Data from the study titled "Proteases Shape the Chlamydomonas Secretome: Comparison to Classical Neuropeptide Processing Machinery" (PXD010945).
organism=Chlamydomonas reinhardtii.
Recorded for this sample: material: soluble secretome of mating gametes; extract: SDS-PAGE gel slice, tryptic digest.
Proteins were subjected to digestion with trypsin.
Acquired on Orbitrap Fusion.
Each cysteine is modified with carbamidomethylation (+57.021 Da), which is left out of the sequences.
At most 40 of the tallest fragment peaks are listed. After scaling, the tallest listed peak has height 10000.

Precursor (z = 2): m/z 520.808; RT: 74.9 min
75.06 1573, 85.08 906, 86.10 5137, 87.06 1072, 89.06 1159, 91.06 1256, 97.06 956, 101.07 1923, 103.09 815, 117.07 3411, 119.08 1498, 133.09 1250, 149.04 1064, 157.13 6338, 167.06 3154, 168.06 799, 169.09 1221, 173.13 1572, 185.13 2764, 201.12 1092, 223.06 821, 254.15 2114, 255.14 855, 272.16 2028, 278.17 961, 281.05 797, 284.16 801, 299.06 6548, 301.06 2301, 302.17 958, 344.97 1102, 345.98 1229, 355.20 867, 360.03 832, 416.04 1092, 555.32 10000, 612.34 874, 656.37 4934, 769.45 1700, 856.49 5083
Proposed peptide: ALSLTPSVPR (99%)
Modified residues: none
Elemental formula: C46H81N13O14
Monoisotopic mass: 1039.6026 Da
Bond coverage: 4 of 9
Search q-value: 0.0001
Order taken from the database: A1-L2, P6-R10
Identified fragments: 86.10 is imm(L/I), 157.13 is a_2, 173.13 is internal LS-CO, 185.13 is b_2, 201.12 is internal LS, 254.15 is b_3-H2O, 255.14 is y_2-NH3, 272.16 is b_3, 278.17 is y_5²⁺, 284.16 is internal PSV, 302.17 is internal SLT, 555.32 is y_5, 656.37 is y_6, 856.49 is y_8